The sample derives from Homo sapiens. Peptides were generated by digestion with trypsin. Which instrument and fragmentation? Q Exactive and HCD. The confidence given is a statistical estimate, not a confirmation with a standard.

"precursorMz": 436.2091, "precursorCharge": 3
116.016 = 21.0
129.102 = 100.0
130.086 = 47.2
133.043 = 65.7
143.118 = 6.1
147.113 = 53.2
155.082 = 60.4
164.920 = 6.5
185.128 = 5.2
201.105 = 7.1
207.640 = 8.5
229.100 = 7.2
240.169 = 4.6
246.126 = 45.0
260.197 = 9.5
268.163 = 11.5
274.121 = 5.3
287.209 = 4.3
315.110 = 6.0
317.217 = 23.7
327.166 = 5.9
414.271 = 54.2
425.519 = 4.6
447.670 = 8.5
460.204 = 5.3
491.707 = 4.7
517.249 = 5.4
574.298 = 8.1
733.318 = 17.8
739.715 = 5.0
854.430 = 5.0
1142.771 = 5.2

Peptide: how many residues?
11 residues.

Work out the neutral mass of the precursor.
The value is 1305.605 Da, the product of (m/z − 1.00728) and 3.

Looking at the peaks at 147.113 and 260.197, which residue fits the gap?
Gap 113.084: leucine or isoleucine (L/I), residue mass 113.084.

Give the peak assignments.
147.113	y1+
260.197	y2+
317.217	y3+
414.271	y4+
207.640	y4++
574.298	y5+
274.121	b2+
517.249	b4+
733.318	b6+
129.102	y1-H2O+
130.086	y1-NH3+
133.043	a1+
246.126	a2+
155.082	int(PG)
268.163	int(PGI)
315.110	int(C[Carbamidomethyl]PG)
460.204	int(KDTD)

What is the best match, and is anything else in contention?
C[Carbamidomethyl]LKDTDC[Carbamidomethyl]PGIK - confident

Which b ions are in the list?
b2, b4 and b6.

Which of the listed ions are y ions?
y1, y2, y3, y4 and y5.

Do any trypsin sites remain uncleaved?
The count is 1, after K3.